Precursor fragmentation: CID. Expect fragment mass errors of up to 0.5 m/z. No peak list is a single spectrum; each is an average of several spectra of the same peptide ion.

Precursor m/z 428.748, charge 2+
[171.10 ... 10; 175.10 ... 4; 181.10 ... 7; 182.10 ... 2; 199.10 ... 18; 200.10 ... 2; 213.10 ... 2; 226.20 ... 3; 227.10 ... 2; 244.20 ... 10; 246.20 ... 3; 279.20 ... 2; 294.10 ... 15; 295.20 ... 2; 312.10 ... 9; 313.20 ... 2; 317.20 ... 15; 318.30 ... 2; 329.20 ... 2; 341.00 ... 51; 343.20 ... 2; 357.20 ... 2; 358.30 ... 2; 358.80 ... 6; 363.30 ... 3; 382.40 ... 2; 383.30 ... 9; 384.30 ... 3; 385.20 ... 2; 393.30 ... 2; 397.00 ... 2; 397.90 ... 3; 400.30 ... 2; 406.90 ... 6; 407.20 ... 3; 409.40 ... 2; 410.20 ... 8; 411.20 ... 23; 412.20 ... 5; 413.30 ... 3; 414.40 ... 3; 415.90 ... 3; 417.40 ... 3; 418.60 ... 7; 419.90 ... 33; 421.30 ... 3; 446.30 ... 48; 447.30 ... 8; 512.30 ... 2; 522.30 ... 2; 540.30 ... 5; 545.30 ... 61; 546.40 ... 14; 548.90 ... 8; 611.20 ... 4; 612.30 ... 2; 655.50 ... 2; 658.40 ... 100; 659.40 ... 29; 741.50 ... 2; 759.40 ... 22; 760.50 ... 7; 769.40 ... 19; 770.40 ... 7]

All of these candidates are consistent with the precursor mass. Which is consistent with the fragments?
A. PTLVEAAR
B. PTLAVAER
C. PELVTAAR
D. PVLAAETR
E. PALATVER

A, which is PTLVEAAR.

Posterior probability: 99%
Annotated peaks: 171.10 -> a2 | 175.10 -> y1 | 181.10 -> b2-18 | 199.10 -> b2 | 246.20 -> y2 | 294.10 -> b3-18 | 312.10 -> b3 | 317.20 -> y3 | 383.30 -> a4 | 393.30 -> b4-18 | 411.20 -> b4 | 412.20 -> b4 iso1 | 419.90 -> precursor-18(2+) | 446.30 -> y4 | 447.30 -> y4 iso1 | 522.30 -> b5-18 | 540.30 -> b5 | 545.30 -> y5 | 546.40 -> y5 iso1 | 658.40 -> y6 | 659.40 -> y6 iso1 | 741.50 -> y7-18 | 759.40 -> y7 | 760.50 -> y7 iso1